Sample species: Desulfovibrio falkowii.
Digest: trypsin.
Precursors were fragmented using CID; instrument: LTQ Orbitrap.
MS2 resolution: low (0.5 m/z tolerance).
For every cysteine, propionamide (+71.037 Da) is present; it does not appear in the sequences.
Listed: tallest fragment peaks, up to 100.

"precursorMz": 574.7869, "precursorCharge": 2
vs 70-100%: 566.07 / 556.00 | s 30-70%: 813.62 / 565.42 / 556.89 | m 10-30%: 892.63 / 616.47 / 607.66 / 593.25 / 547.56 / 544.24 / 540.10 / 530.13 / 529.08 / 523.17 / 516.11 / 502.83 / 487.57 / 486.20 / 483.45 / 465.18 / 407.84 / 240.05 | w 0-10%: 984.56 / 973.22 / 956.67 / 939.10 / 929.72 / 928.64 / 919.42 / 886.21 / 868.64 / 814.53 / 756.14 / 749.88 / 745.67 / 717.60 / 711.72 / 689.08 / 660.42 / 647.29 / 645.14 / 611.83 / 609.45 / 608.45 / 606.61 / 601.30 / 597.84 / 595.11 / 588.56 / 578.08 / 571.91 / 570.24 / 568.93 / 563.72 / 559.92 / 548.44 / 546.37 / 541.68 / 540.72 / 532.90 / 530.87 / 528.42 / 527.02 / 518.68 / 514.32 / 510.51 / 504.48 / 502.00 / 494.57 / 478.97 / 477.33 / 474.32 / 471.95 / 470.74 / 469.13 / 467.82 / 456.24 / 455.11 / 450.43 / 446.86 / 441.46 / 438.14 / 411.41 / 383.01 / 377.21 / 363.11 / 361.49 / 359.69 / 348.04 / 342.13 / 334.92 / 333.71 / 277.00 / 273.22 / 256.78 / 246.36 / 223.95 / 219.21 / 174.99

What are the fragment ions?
{"246.36": "y(2) +AR", "487.57": "y(4) +QL", "616.47": "y(5) +E", "745.67": "y(6) +E", "892.63": "y(7) +F", "446.86": "y(7)++", "956.67": "b(8)-H2O", "566.07": "prec-H2O++"}

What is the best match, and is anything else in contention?
* QQFEEQLAR | secure

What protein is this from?
SurA N-terminal domain-containing protein (Defa_16230, A0ABQ0E999), residues 108 to 116.

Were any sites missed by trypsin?
Missed cleavages: none.

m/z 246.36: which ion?
m/z 246.36 = y(2); the last 2 residues (AR), charge 1+.